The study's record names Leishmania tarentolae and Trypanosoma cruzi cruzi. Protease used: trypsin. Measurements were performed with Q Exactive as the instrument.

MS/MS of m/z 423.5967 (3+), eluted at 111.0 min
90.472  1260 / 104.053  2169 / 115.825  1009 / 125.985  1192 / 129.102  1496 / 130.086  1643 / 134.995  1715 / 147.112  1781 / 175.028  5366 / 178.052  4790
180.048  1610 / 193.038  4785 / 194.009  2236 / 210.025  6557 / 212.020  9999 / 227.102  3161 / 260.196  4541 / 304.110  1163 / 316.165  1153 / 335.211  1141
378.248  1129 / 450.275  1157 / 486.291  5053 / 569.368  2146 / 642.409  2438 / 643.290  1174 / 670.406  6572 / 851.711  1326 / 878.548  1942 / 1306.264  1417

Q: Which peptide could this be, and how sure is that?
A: MIRVGLLPELK (0.99)

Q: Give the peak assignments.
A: y(1) at 147.112, y(2) at 260.196, y(4) at 486.291, y(10) 2+ at 569.368, b(6) at 670.406, y(1)-H2O at 129.102, y(1)-NH3 at 130.086, a(6) at 642.409, immonium M at 104.053

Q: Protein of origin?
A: Uncharacterized protein (C4B63_8g195, A0A2V2VUP5, Trypanosoma cruzi), residues 255 to 265; number of other genes with the same peptide: 3.

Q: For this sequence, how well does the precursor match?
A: Theoretical m/z 423.5968; mass error -0.3 ppm.

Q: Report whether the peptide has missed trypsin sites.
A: 1 left uncut: after R3.